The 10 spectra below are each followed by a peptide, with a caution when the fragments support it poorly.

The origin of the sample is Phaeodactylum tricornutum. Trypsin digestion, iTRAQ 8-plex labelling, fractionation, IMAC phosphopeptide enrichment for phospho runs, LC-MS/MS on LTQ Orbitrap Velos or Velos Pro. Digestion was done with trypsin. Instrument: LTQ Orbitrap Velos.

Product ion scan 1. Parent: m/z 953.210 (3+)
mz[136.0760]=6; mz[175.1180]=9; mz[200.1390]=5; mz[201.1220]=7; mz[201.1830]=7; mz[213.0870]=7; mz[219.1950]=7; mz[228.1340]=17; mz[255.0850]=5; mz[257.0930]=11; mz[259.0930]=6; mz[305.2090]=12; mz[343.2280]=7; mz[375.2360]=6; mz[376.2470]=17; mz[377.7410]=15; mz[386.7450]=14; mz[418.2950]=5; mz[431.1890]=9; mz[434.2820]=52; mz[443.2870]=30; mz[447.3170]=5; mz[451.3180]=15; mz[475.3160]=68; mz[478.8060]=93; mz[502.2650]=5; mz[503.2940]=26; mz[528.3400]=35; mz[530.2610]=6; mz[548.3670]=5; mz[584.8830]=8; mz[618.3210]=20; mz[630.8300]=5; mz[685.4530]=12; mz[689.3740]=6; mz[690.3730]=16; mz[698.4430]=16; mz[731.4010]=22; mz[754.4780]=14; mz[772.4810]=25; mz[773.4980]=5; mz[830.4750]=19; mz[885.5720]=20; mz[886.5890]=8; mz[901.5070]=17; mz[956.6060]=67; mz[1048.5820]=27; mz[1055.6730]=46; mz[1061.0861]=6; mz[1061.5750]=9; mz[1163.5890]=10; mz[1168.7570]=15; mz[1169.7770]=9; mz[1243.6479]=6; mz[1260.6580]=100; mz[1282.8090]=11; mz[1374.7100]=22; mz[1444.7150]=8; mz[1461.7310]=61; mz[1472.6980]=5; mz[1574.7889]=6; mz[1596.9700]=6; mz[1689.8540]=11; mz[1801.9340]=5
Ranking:
* [iTRAQ8plex]-AVPLSLAVLNISNPDFAVIDQLSR as its M+1 isotope (confidence 99%)
Peak identities: 175.1180 y1; 200.1390 internal LN-CO; 201.1220 internal LS; 213.0870 internal PD; 228.1340 internal LN; 305.2090 intact tag; 375.2360 y3; 376.2470 b1; 431.1890 internal PDFA; 447.3170 a2; 475.3160 b2; 503.2940 y4; 530.2610 internal PDFAV; 618.3210 y5; 630.8300 y11++; 685.4530 b4; 731.4010 y6; 754.4780 b5-H2O; 772.4810 b5; 830.4750 y7; 885.5720 b6; 901.5070 y8; 956.6060 b7; 1048.5820 y9; 1055.6730 b8; 1163.5890 y10; 1168.7570 b9; 1243.6479 y11-NH3; 1260.6580 y11; 1282.8090 b10; 1374.7100 y12; 1444.7150 y13-NH3; 1461.7310 y13; 1574.7889 y14; 1596.9700 b13; 1801.9340 y16

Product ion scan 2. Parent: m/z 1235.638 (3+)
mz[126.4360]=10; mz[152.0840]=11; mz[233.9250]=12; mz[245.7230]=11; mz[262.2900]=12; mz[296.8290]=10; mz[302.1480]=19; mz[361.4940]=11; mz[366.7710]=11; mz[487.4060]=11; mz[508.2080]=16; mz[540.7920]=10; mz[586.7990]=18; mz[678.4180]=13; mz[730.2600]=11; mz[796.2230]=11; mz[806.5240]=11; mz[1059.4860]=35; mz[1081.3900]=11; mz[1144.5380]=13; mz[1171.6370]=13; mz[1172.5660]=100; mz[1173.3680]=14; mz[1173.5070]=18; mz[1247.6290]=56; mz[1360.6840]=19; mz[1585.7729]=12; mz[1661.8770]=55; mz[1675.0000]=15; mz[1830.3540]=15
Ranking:
* [iTRAQ8plex]-FC[Carbamidomethyl]DAFNIPLVTFVDVPGFLPGTGQEYGGIIR as its M+1 isotope (confidence 60%)
Peak identities: 302.1480 internal PGF; 1059.4860 b6; 1172.5660 b7; 1247.6290 y12; 1661.8770 y16

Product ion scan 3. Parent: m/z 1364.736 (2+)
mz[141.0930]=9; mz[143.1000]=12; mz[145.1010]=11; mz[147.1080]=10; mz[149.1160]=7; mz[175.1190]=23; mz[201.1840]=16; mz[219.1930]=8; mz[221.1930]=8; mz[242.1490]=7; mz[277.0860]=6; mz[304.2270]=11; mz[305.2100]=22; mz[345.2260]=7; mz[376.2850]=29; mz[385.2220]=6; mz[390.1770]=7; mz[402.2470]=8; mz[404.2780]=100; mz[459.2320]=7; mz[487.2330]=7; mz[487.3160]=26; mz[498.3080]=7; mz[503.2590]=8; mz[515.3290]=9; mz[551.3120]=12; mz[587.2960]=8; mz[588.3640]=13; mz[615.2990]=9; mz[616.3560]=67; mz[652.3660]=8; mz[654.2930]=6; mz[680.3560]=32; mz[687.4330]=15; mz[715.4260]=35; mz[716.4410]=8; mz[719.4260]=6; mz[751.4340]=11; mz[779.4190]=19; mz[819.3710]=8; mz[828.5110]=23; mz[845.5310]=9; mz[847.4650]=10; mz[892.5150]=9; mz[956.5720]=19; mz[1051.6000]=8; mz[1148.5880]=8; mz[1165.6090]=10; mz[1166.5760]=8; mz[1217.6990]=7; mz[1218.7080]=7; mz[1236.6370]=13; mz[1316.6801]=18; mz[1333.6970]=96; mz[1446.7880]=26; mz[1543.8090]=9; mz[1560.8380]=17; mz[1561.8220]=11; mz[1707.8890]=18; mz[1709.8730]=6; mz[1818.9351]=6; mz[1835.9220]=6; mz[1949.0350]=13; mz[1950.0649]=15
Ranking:
* [iTRAQ8plex]-VM[Oxidation]EVLQFNLPAGGGFGAGFIGGLR as its M+1 isotope (confidence 99%)
Peak identities: 175.1190 y1; 242.1490 internal LQ; 277.0860 internal M[Oxidation]E; 305.2100 intact tag; 345.2260 y3; 376.2850 a1; 385.2220 y4-NH3; 390.1770 internal QFN; 402.2470 y4; 404.2780 b1; 487.3160 b2-CH4SO; 498.3080 y5-NH3; 503.2590 internal LQFN; 515.3290 y5; 551.3120 b2; 616.3560 b3-CH4SO; 652.3660 a3; 680.3560 b3; 715.4260 b4-CH4SO; 719.4260 y7; 751.4340 a4; 779.4190 b4; 828.5110 b5-CH4SO; 847.4650 y9; 892.5150 b5; 956.5720 b6-CH4SO; 1148.5880 y13-NH3; 1165.6090 y13; 1236.6370 y14; 1316.6801 y15-NH3; 1333.6970 y15; 1446.7880 y16; 1543.8090 y17-NH3; 1560.8380 y17; 1707.8890 y18; 1818.9351 y19-NH3; 1835.9220 y19; 1949.0350 y20

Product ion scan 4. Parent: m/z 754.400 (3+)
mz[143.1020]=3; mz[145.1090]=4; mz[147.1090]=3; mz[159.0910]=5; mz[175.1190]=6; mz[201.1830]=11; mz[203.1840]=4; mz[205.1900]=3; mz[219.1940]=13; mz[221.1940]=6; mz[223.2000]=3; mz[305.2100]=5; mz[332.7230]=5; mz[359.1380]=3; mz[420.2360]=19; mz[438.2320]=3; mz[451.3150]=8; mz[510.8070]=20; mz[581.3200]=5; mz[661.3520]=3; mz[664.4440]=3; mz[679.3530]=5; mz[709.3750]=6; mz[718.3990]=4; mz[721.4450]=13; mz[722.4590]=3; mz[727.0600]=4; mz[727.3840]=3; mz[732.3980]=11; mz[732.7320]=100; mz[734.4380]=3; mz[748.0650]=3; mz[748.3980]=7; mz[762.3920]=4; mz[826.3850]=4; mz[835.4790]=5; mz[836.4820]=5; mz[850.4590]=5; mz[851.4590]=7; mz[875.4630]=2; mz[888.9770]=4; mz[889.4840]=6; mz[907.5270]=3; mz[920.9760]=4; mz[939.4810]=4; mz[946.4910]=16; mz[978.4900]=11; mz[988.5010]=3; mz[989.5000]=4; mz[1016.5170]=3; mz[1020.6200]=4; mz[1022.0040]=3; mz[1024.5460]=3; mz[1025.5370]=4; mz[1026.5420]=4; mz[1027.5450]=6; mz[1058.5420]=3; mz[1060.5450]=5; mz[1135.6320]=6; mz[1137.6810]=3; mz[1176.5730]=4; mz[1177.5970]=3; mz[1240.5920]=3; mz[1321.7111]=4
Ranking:
* [iTRAQ8plex]-DSTAM[Oxidation]LWDLNEGK[iTRAQ8plex]R as its M+1 isotope (confidence 99%)
Peak identities: 159.0910 W immonium; 175.1190 y1; 305.2100 intact tag; 332.7230 y3++; 420.2360 b1; 510.8070 y6++; 661.3520 y8++; 664.4440 y3; 679.3530 b4; 732.7320 prec-CH4SO+++; 748.0650 prec-H2O+++; 748.3980 prec-NH3+++; 762.3920 b5-CH4SO; 826.3850 b5; 888.9770 y13-CH4SO++; 889.4840 y13-CH4SO++ isotope; 907.5270 y5; 920.9760 y13++; 939.4810 b6; 1020.6200 y6; 1135.6320 y7; 1176.5730 b8-CH4SO; 1240.5920 b8; 1321.7111 y8

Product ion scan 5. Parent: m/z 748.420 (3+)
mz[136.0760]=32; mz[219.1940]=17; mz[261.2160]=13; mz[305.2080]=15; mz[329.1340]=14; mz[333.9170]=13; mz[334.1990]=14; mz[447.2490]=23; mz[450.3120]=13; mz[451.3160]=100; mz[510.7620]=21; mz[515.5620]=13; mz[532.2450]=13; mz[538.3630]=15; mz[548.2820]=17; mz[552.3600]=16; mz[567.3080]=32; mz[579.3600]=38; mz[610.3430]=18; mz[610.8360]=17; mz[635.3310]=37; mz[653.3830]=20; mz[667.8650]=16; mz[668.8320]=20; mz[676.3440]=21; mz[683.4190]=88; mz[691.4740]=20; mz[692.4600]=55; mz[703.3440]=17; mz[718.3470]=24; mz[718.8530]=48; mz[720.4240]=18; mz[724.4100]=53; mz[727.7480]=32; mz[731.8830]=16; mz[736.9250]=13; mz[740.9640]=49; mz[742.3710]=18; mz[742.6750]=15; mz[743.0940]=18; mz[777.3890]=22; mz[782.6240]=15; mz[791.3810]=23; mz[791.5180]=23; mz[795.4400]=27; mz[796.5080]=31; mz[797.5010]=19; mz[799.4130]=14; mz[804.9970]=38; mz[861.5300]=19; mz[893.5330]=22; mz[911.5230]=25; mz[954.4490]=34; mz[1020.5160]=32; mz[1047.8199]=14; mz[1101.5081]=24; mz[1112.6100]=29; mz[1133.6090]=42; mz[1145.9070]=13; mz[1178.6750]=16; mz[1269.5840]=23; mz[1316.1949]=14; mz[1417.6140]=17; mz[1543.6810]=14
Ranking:
* [iTRAQ8plex]-M[Oxidation]QTLVLNVDIAADSK[iTRAQ8plex] as its M+1 isotope (confidence 20%)
* [iTRAQ8plex]-M[Oxidation]QTLVLN[Deamidated]VDIAADSK[iTRAQ8plex] (confidence 5%)
A deamidated peptide is hard to tell from a heavier isotope of the unmodified one.
Peak identities (first sequence): 451.3160 y1; 653.3830 y3; 724.4100 y4; 795.4400 y5

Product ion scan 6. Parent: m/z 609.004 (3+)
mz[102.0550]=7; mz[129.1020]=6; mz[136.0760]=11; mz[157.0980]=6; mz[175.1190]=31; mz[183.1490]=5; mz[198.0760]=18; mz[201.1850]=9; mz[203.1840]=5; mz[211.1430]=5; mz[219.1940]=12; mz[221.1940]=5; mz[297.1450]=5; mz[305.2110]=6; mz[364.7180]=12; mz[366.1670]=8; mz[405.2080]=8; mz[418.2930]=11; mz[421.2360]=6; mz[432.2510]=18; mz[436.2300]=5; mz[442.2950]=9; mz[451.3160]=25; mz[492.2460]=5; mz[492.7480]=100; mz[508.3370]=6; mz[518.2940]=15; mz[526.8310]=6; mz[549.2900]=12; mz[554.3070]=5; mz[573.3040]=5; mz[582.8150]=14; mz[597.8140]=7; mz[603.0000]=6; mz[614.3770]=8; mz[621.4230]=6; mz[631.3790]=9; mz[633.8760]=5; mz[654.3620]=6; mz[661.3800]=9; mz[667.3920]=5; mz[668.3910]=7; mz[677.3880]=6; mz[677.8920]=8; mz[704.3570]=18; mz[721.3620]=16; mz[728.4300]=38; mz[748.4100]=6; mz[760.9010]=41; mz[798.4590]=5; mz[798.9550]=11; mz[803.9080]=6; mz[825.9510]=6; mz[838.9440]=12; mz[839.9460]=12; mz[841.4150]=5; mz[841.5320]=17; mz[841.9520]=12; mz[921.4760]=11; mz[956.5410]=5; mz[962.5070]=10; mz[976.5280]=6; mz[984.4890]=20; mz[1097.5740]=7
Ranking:
* [iTRAQ8plex]-LGGESVDLPLLTER, carrying a sodium ion in place of a proton (+21.982 Da) at an undetermined site (confidence 90%)
Peak identities: 102.0550 E immonium; 175.1190 y1; 305.2110 intact tag; 364.7180 y6++; 405.2080 y3; 418.2930 b1; 518.2940 y4; 582.8150 y10++; 603.0000 prec-H2O+++; 631.3790 y5; 661.3800 b4; 704.3570 y13++; 728.4300 y6; 748.4100 b5; 984.4890 b7; 1097.5740 b8

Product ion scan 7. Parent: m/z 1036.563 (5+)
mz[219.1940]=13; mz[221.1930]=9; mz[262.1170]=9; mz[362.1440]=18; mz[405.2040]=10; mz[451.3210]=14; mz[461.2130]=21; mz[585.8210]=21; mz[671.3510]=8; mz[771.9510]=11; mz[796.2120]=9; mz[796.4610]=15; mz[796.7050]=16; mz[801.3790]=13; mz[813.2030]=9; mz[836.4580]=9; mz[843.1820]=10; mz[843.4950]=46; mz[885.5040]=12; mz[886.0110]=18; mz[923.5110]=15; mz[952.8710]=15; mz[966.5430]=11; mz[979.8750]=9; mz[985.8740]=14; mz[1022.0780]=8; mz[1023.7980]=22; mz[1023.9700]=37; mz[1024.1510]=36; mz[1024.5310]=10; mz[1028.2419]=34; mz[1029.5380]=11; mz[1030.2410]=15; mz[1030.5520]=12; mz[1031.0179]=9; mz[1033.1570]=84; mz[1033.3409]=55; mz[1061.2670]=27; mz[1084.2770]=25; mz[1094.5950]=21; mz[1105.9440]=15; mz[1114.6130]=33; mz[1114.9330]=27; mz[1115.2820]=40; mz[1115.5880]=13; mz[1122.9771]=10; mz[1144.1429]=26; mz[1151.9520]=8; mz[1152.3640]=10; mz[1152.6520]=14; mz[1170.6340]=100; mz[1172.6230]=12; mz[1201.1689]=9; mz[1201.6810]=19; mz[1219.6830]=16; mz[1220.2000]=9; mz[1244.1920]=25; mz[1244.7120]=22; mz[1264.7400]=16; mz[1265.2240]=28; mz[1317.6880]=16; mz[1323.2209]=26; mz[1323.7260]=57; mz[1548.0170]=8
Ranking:
* [iTRAQ8plex]-RK[iTRAQ8plex]PSGASDTAEVEPTVSTNDK[iTRAQ8plex]PNFFVNIVDSVSGRILYR (confidence 20%)
* [iTRAQ8plex]-GFK[iTRAQ8plex]DQIYDIFK[iTRAQ8plex]FLPETVQVC[Carbamidomethyl]LFSATM[Oxidation]PLDVLEVTER as its M+1 isotope (confidence 20%)
The fragments do not clearly separate these candidates.
Peak identities (first sequence): 843.4950 y19+++; 1033.1570 prec-NH3^5; 1264.7400 y19++; 1317.6880 b20-NH3++

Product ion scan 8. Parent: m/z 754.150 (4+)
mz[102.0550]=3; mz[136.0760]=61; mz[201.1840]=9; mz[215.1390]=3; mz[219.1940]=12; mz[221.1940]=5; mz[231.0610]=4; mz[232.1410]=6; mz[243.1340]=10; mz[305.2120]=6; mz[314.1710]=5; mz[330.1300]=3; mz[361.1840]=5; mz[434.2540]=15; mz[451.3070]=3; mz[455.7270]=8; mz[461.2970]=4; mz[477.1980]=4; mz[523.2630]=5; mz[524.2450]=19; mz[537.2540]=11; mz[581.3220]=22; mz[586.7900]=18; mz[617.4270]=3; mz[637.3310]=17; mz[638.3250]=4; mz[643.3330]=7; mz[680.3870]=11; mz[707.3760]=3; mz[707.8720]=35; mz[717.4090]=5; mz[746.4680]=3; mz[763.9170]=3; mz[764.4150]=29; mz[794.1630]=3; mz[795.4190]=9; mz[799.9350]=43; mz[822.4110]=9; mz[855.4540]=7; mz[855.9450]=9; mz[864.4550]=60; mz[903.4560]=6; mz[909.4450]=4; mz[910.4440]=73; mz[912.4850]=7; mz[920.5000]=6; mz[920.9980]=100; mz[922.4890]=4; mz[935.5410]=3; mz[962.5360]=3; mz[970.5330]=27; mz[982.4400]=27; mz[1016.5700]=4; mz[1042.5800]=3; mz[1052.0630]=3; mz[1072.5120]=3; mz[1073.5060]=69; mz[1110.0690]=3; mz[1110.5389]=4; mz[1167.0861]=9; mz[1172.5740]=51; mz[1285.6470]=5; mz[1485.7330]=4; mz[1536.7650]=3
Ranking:
* [iTRAQ8plex]-EFVDDYVLEAIK[iTRAQ8plex]C[Carbamidomethyl]NAIYEGR as its M+1 isotope (confidence 99%)
Peak identities: 102.0550 E immonium; 136.0760 Y immonium; 215.1390 internal LE-CO; 231.0610 internal DD; 232.1410 y2; 243.1340 internal LE; 305.2120 intact tag; 314.1710 internal LEA; 330.1300 internal VDD; 361.1840 y3; 434.2540 b1; 477.1980 internal FVDD; 524.2450 y4; 581.3220 b2; 617.4270 internal AIK[iTRAQ8plex]; 637.3310 y5; 680.3870 b3; 707.3760 internal K[iTRAQ8plex]C[Carbamidomethyl]N; 707.8720 y9++; 746.4680 internal EAIK[iTRAQ8plex]; 764.4150 y10++; 795.4190 b4; 799.9350 y11++; 822.4110 y7; 855.4540 y12-H2O++; 855.9450 y12-NH3++; 864.4550 y12++; 910.4440 b5; 912.4850 y13-NH3++; 920.9980 y13++; 970.5330 y14++; 982.4400 y8; 1052.0630 y15++; 1073.5060 b6; 1167.0861 y17++; 1172.5740 b7; 1285.6470 b8; 1485.7330 b10

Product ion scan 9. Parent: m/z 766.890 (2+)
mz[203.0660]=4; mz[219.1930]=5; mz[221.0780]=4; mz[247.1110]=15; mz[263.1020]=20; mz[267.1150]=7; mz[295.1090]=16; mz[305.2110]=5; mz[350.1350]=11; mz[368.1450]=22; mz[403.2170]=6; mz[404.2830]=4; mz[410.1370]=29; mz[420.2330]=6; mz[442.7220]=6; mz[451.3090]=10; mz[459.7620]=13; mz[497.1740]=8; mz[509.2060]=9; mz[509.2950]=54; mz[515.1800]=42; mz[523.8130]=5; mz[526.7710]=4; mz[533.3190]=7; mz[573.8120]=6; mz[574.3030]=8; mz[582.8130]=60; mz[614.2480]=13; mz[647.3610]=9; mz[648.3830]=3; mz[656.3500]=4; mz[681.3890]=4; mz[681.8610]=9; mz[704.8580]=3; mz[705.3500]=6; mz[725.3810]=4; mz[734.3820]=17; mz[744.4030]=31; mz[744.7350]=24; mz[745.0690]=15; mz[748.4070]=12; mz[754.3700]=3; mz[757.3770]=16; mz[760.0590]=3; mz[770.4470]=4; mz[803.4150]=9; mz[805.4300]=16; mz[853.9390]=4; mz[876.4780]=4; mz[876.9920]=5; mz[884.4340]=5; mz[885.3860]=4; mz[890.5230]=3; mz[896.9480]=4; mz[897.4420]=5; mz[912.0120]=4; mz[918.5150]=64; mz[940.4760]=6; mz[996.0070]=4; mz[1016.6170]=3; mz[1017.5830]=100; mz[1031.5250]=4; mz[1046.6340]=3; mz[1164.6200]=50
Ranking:
* [iTRAQ8plex]-DINTGLVM[Oxidation]FDS as its M+1 isotope (confidence 99%)
Peak identities: 203.0660 y2-H2O; 221.0780 y2; 247.1110 internal VM[Oxidation]; 263.1020 internal FD; 267.1150 internal M[Oxidation]F-CO; 295.1090 internal M[Oxidation]F; 305.2110 intact tag; 350.1350 y3-H2O; 368.1450 y3; 410.1370 internal M[Oxidation]FD; 420.2330 b1; 497.1740 y4-H2O; 509.2060 internal VM[Oxidation]FD; 515.1800 y4; 533.3190 b2; 614.2480 y5; 647.3610 b3; 734.3820 prec-CH4SO++; 748.4070 b4; 757.3770 prec-H2O++; 805.4300 b5; 885.3860 y8; 890.5230 a6; 918.5150 b6; 1017.5830 b7; 1164.6200 b8

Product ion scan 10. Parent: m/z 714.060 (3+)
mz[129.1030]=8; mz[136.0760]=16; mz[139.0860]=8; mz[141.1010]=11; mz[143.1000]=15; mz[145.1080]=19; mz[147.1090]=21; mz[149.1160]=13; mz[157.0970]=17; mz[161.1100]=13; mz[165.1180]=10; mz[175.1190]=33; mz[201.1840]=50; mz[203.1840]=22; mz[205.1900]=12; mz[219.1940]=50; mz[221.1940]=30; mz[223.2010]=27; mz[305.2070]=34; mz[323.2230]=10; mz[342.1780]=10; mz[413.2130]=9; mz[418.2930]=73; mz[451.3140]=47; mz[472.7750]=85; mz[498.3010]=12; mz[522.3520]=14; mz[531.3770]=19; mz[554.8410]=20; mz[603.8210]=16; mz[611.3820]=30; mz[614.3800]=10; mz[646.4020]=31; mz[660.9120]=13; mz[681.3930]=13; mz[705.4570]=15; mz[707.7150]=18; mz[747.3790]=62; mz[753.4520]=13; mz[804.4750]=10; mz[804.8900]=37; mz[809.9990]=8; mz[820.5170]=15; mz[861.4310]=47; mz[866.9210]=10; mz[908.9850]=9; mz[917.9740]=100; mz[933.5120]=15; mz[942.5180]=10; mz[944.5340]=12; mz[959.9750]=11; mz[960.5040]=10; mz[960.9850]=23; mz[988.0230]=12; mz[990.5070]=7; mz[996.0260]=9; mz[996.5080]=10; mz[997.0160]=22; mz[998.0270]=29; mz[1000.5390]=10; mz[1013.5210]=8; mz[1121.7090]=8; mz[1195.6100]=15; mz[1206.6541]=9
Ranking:
* [iTRAQ8plex]-LIDGTEFDSSYK[iTRAQ8plex]R as its M+1 isotope (confidence 99%)
Peak identities: 136.0760 Y immonium; 175.1190 y1; 418.2930 b1; 472.7750 y5++; 531.3770 b2; 603.8210 y7++; 646.4020 b3; 707.7150 prec-H2O+++; 747.3790 y10++; 753.4520 y3-NH3; 804.4750 b5; 804.8900 y11++; 861.4310 y12++; 933.5120 b6; 944.5340 y5; 1195.6100 b8; 1206.6541 y7